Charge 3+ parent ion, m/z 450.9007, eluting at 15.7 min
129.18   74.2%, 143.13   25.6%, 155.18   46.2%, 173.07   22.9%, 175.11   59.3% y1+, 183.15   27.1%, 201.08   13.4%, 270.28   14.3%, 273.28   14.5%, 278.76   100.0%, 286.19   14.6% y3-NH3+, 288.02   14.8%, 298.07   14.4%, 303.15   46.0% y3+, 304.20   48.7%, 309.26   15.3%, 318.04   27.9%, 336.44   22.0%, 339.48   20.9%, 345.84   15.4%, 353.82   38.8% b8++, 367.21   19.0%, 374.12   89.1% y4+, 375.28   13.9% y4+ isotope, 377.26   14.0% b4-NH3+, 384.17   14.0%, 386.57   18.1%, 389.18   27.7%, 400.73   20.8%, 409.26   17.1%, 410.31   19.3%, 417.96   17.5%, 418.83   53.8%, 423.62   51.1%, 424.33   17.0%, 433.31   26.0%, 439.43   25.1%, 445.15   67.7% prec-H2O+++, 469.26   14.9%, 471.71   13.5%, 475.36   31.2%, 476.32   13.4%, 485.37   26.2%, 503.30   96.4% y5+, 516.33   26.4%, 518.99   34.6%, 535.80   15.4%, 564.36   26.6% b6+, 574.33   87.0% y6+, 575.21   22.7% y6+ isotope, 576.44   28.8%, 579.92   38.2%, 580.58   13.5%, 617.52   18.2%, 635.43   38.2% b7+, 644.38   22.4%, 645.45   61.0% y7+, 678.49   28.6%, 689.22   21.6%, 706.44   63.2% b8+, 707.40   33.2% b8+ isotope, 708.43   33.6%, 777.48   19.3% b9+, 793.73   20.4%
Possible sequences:
- QGHAVAAAAAEAGAR (99%)
PTMs: none | Calculated mass: 1349.6800 Da | Intensity explained: 39% | Backbone bonds with an ion: 8 of 14 | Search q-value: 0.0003 | Observed mass: 1349.680 Da | Residues whose order the peaks leave open: Q1-A6, G13-A14

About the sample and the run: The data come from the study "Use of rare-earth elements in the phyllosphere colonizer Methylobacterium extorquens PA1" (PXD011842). The sample analysed here came from Methylorubrum extorquens PA1. Sample conditions: strain: PA1; material: bacterial cells. The peptides result from digestion with trypsin. Recorded with HCD fragmentation (instrument: Orbitrap Fusion). Fragment m/z values are accurate only to about 0.5.